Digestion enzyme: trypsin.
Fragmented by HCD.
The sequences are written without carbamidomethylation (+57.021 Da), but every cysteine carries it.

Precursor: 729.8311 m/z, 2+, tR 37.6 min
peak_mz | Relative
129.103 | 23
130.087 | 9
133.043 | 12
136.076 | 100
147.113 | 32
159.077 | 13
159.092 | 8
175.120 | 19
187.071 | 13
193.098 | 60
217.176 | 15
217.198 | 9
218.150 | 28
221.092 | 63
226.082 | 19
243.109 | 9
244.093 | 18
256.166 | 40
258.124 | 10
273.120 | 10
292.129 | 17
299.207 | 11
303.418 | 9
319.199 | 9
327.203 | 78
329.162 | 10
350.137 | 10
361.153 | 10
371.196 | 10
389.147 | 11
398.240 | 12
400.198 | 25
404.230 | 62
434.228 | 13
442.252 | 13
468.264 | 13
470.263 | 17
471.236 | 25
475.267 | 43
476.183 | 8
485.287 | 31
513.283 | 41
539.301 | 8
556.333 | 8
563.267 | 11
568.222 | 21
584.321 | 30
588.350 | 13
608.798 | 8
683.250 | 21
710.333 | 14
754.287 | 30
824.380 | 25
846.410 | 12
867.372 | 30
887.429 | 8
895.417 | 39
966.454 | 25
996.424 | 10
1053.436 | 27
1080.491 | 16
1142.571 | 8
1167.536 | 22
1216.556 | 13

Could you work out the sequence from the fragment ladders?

At charge 2+, a precursor m/z of 729.8311 gives a neutral mass of 1457.648 Da.

y-ion series, C-terminus onward, starting at 19.018 (water plus a proton):
y1 147.113: +128.095 = K
y2 218.150: +71.037 = A
y3 319.199: +101.049 = T
y4 434.228: +115.029 = D
y5 563.267: +129.039 = E
y6 710.333: +147.066 = F
y7 824.380: +114.047 = N
y8 895.417: +71.037 = A
y9 966.454: +71.037 = A
y10 1080.491: +114.037 = N
y11 1167.536: +87.045 = S
Going from the last y ion to the whole peptide (MH+): 291.12 = maybe Q + Y; order not shown

In the b series, reading runs from the N-terminus and begins at a proton (1.007):
b2 221.092: +220.085 = maybe G + Y; order not shown
b3 292.129: +71.037 = A

Together the steps give [220.085]ASNAANFEDTAK, with each open stretch written as its mass.

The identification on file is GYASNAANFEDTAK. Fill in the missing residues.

220.085: GY, 220.085 by calculation
Total: 1457.642 Da calculated, 1457.648 Da from the precursor.

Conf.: secure
Peak identities: y1 (147.113), y2 (218.150), y3 (319.199), y4 (434.228), y5 (563.267), y6 (710.333), y7 (824.380), y8 (895.417), y9 (966.454), y10 (1080.491), y11 (1167.536), b2 (221.092), b3 (292.129), y1-H2O (129.103), y1-NH3 (130.087), b4-H2O (361.153), b5-NH3 (476.183), a2 (193.098), int. ASN (273.120), immonium Y (136.076)
Probably co-isolated: ENYGELADCCTK/2 at m/z 730.30, with b2 (244.093), y4 (568.222), y5 (683.250), y6 (754.287), y7 (867.372), y9 (1053.436)